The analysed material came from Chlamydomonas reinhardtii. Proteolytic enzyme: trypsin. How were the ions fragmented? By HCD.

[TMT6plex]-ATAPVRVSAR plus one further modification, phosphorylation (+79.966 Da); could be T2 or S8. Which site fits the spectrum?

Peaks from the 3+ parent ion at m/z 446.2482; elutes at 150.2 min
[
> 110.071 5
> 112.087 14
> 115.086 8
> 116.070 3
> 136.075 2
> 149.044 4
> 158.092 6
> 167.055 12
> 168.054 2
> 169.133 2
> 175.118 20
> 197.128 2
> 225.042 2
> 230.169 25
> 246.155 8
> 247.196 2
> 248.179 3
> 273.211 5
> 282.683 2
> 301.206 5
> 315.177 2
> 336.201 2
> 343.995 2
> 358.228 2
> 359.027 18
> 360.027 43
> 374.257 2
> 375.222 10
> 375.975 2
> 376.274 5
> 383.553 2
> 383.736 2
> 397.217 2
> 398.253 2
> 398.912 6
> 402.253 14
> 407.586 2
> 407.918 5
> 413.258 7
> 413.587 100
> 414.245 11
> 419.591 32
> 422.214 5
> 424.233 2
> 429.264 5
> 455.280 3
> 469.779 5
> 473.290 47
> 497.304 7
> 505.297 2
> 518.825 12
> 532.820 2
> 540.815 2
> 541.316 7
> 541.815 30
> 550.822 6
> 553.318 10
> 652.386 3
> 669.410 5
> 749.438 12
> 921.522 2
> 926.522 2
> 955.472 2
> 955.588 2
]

b2 at 402.253, b6++ at 413.258 and b3 at 473.290 can be matched with the modification on S8, but not with it on T2. site: S8 | peptide: [TMT6plex]-ATAPVRVS[Phospho]AR.

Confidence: 99%
Annotated peaks: 175.118 (y1); 246.155 (y2); 301.206 (b1); 402.253 (b2); 473.290 (b3); 669.410 (b5); 413.258 (b6++); 158.092 (y1-NH3); 315.177 (y3-H3PO4); 414.245 (y4-H3PO4); 383.736 (y7-H3PO4++); 469.779 (y9-H3PO4++); 455.280 (b3-H2O); 497.304 (b8-H3PO4++); 532.820 (b9-H3PO4++); 273.211 (a1); 374.257 (a2); 413.587 (prec-H3PO4+++); 169.133 (PV-CO internal); 197.128 (PV internal); 112.087 (immonium R-NH3); 230.169 (intact tag)